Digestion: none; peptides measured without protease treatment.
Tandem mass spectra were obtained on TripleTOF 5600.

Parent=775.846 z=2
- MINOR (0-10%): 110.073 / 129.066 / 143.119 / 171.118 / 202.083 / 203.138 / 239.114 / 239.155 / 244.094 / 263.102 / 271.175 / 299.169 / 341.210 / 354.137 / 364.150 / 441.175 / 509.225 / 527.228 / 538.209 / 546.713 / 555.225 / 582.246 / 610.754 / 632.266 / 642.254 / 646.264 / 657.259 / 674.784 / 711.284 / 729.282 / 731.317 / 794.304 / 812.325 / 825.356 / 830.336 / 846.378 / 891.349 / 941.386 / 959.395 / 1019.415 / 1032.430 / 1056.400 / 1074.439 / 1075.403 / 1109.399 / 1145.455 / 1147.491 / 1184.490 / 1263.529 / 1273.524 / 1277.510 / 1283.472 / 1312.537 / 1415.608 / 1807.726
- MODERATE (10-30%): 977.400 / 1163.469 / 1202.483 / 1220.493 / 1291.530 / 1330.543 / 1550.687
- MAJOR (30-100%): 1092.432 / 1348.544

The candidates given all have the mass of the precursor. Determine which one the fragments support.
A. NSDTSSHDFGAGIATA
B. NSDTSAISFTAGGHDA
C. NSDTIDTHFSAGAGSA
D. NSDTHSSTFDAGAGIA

NSDTHSSTFDAGAGIA, labeled D.

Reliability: very strong
Labelled peaks: 110.073 [H immonium], 129.066 [int(AG)], 143.119 [int(GI-CO)], 171.118 [int(GI)], 202.083 [b2], 203.138 [y2], 239.114 [int(TH)], 244.094 [int(DAG)], 263.102 [int(FD)], 299.169 [int(GAGI)], 364.150 [int(TFD)], 441.175 [int(SDTH)], 527.228 [a5], 538.209 [b5-NH3], 546.713 [b10++], 555.225 [b5], 582.246 [b11++], 610.754 [b12++], 642.254 [b6], 646.264 [b13++], 674.784 [b14++], 711.284 [b7-H2O], 729.282 [b7], 731.317 [b15++], 812.325 [b8-H2O], 830.336 [b8], 959.395 [b9-H2O], 977.400 [b9], 1074.439 [b10-H2O], 1075.403 [b10-NH3], 1092.432 [b10], 1145.455 [b11-H2O], 1163.469 [b11], 1202.483 [b12-H2O], 1220.493 [b12], 1263.529 [a13], 1273.524 [b13-H2O], 1291.530 [b13], 1330.543 [b14-H2O], 1348.544 [b14], 1550.687 [precursor]